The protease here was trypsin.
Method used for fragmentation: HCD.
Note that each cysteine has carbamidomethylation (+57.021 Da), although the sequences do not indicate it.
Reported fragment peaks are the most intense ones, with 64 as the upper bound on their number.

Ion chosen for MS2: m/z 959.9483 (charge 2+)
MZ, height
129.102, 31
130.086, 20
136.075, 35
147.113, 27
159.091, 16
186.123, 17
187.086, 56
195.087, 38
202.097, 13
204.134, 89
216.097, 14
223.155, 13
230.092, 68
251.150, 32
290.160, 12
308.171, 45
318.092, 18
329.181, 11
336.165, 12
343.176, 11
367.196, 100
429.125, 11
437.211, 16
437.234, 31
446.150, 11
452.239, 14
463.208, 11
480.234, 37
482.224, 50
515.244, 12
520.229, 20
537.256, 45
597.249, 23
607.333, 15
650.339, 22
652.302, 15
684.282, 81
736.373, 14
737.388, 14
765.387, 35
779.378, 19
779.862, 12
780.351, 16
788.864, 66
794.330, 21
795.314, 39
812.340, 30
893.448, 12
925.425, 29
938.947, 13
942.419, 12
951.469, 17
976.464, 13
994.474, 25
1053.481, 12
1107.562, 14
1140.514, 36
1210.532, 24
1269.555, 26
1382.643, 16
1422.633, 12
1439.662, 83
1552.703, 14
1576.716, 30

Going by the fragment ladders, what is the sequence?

For precursor m/z 959.9483 and charge 2+: neutral mass 1917.882 Da.

y series, C-terminal end first, starting from the mass of water plus a proton (19.018):
y1 147.113: +128.095 = K
y2 204.134: +57.021 = G
y3 367.196: +163.062 = Y
y4 482.224: +115.028 = D
y5 597.249: +115.025 = D
y6 684.282: +87.033 = S
y7 812.340: +128.058 = Q
y8 925.425: +113.085 = L/I
y9 1053.481: +128.056 = Q
y10 1140.514: +87.033 = S
y11 1269.555: +129.041 = E
y12 1382.643: +113.088 = L/I
y13 1439.662: +57.019 = G
y14 1576.716: +137.054 = H
Remainder from the last y ion to MH+: 342.17 = perhaps R + W (order unknown)

b ladder from the N-terminus, baseline proton = 1.007:
b ion 230.092: +229.085 = perhaps D + N (order unknown)
b ion 343.176: +113.084 = L/I
b ion 480.234: +137.058 = H
b ion 537.256: +57.022 = G
b ion 650.339: +113.083 = L/I
b ion 779.378: +129.039 = E
b ion 994.474: +215.096 = perhaps N + T, or Q + S (order unknown)
b ion 1107.562: +113.088 = L/I
b ion 1552.703: +445.141 = a gap, not read here
Whole peptide (MH+, less water) minus the last b ion: 348.18 = a gap, not read here

What the steps support is <gap 229.085>LHGLESQLQSDDYGK; they leave the rest open. Read L as L or I.

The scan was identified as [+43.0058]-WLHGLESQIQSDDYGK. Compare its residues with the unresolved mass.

The gap of 229.085 is [+43.0058]-W, calculated 229.085.
Calculated mass 1917.886 Da; observed 1917.882 Da.

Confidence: 0.99
Peak labels: 129.102 y1-H2O | 130.086 y1-NH3 | 136.075 imm Y | 147.113 y1 | 159.091 imm W | 186.123 y2-H2O | 195.087 int HG | 202.097 a1 | 204.134 y2 | 216.097 int SQ | 223.155 int LH-CO | 230.092 b1 | 251.150 int LH | 308.171 int LHG | 318.092 int SDD | 329.181 int SQI | 343.176 b2 | 367.196 y3 | 437.211 int HGLE | 446.150 int QSDD | 452.239 a3 | 480.234 b3 | 482.224 y4 | 537.256 b4 | 597.249 y5 | 650.339 b5 | 684.282 y6 | 779.378 b6 | 779.862 y14-H2O^2+ | 780.351 y14-NH3^2+ | 788.864 y14^2+ | 794.330 y7-H2O | 795.314 y7-NH3 | 812.340 y7 | 925.425 y8 | 976.464 b8-H2O | 994.474 b8 | 1053.481 y9 | 1107.562 b9 | 1140.514 y10 | 1269.555 y11 | 1382.643 y12 | 1422.633 y13-NH3 | 1439.662 y13 | 1552.703 b13 | 1576.716 y14